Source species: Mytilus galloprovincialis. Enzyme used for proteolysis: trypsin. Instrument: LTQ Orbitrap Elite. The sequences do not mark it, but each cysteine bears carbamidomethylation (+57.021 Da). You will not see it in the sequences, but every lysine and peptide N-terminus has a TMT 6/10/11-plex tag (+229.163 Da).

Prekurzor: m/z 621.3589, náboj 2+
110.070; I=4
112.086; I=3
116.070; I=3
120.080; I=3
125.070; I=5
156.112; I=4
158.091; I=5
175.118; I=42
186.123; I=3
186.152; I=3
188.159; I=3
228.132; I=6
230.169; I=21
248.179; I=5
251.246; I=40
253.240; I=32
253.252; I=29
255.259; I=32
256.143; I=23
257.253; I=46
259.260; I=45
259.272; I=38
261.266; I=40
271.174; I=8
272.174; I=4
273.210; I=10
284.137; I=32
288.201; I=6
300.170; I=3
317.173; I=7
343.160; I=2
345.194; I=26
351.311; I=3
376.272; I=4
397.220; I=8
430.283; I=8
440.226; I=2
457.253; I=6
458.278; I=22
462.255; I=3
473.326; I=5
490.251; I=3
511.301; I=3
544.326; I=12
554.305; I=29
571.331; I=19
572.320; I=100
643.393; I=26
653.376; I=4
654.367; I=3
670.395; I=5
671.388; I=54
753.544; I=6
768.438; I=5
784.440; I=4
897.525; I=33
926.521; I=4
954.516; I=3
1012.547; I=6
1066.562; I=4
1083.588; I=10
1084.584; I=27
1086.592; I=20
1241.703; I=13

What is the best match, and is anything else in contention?
  DLNVPWLR - very high

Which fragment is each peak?
ion	m/z
y(1)	175.118
y(2)	288.201
y(4)	571.331
y(5)	670.395
y(6)	784.440
y(7)	897.525
b(1)	345.194
b(2)	458.278
b(3)	572.320
b(4)	671.388
b(5)	768.438
b(6)	954.516
y(1)-17	158.091
y(2)-17	271.174
y(3)-17	457.253
b(3)-18	554.305
b(4)-18	653.376
b(4)-17	654.367
a(2)	430.283
a(3)	544.326
a(4)	643.393
a(6)	926.521
precursor	1241.703
internal PWL	397.220
Imm-R-17	112.086
whole tag	230.169

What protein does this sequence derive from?
ATP-binding cassette, subfamily B (MDR/TAP), member 1 (MGAL_10B000800, A0A8B6DW57), residues 1163 to 1170 (not unique: other genes encoding it, 1).

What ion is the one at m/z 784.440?
m/z 784.440 is labelled y(6), which refers to the last 6 residues (NVPWLR), charge 1+.